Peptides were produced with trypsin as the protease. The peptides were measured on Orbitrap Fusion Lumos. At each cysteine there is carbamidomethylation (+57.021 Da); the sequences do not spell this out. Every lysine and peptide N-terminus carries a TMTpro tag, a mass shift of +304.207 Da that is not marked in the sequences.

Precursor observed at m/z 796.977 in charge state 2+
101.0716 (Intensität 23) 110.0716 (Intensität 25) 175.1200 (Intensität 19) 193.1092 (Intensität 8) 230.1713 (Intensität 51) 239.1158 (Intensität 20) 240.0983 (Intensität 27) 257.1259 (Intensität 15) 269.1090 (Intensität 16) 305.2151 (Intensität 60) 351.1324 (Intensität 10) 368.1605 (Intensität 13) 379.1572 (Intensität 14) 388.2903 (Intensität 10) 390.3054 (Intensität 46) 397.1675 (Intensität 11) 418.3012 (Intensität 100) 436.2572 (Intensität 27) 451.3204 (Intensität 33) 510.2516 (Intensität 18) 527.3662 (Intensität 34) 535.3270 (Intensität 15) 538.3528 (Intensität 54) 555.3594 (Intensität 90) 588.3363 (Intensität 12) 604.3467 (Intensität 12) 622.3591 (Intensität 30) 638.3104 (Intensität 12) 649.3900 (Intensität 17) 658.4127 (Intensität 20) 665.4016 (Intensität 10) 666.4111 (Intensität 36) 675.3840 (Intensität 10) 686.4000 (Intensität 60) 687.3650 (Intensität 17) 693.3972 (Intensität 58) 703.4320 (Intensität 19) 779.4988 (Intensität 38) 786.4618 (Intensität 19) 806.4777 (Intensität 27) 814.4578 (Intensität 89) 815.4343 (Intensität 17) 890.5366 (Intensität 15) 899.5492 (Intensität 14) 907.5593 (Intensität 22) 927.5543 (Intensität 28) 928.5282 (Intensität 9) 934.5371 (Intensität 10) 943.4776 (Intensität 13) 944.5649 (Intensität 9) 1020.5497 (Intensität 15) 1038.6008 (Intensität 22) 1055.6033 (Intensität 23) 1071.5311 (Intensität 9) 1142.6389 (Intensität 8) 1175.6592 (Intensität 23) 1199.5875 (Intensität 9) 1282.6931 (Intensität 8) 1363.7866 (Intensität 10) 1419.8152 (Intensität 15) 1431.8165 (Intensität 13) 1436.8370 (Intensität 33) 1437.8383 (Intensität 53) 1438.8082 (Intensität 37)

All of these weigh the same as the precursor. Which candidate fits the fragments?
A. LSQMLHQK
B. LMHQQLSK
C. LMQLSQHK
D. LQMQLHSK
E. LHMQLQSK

LHMQLQSK, candidate E. Matched b and y ions by option: 5 for A, 11 for B, 5 for C, 7 for D and 15 for E.

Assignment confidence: 0.99
Assigned peaks:
418.3012: b1
555.3594: b2
814.4578: b4
686.4000: b3
305.2151: cleaved tag
538.3528: y2
390.3054: a1
779.4988: y4
666.4111: y3
527.3662: a2
451.3204: y1
927.5543: b5
110.0716: imm H
1055.6033: b6
101.0716: imm Q
1175.6592: y7
907.5593: y5
1038.6008: y6
658.4127: a3
786.4618: a4
510.2516: internal HMQL
649.3900: y3-NH3
269.1090: internal HM
890.5366: y5-NH3
899.5492: a5
588.3363: y7(2+)
397.1675: internal HMQ
1142.6389: b7